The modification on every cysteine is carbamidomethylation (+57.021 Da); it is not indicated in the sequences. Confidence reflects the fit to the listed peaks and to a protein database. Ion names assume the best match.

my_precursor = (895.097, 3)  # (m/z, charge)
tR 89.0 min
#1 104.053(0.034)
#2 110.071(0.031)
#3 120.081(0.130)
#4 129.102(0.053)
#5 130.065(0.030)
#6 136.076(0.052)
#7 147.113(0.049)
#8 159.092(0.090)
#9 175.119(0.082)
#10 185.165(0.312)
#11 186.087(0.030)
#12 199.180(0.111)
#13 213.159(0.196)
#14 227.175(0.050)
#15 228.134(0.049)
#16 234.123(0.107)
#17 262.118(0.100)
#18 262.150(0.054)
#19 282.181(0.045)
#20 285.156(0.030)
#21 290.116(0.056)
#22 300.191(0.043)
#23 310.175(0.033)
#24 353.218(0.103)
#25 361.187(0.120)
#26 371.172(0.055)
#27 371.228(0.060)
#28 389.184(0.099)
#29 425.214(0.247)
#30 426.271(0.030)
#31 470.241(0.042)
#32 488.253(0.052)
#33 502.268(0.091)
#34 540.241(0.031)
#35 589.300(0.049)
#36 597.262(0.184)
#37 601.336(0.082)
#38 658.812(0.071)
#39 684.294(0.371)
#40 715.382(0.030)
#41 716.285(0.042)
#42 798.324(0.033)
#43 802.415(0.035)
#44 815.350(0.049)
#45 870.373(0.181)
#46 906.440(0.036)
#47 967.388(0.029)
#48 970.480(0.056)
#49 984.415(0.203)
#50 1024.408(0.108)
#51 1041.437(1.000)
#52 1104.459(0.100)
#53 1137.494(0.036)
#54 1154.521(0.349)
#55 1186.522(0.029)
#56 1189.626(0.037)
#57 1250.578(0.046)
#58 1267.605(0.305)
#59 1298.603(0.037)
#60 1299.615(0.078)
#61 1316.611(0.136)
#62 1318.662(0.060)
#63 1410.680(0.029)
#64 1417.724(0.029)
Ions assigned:
m/z 175.119: y1
m/z 262.150: y2
m/z 425.214: y3
m/z 540.241: y4
m/z 597.262: y5
m/z 684.294: y6
m/z 870.373: y7
m/z 984.415: y8
m/z 1041.437: y9
m/z 1154.521: y10
m/z 1267.605: y11
m/z 213.159: b2
m/z 300.191: b3
m/z 371.228: b4
m/z 502.268: b5
m/z 601.336: b6
m/z 715.382: b7
m/z 802.415: b8
m/z 1316.611: b13
m/z 967.388: y8-NH3
m/z 1024.408: y9-NH3
m/z 1137.494: y10-NH3
m/z 1250.578: y11-NH3
m/z 282.181: b3-H2O
m/z 353.218: b4-H2O
m/z 1298.603: b13-H2O
m/z 185.165: a2
m/z 199.180: internal LI-CO
m/z 227.175: internal LI
m/z 285.156: internal IGN
m/z 290.116: internal SAM
m/z 389.184: internal SAMV
m/z 104.053: imm M
m/z 136.076: imm Y
m/z 159.092: imm W
m/z 1299.615: b13-H2O isotope
Sequence: VISAMVNSLDDNGVLIGNWSGDYSR at M+1, probability 90%
PTMs: none; Matched intensity: 77%; Backbone bonds with an ion: 19 of 24; Taxon: Homo sapiens; Neutral mass: 2682.269 Da (M+1 peak); Order not fixed by the main ion series: V1-I2, L9-G13

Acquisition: Sample origin: Homo sapiens. The sample: material: saliva; clinical group: healthy; fraction: 6. The digest was prepared with trypsin. Tandem mass spectra were obtained by HCD.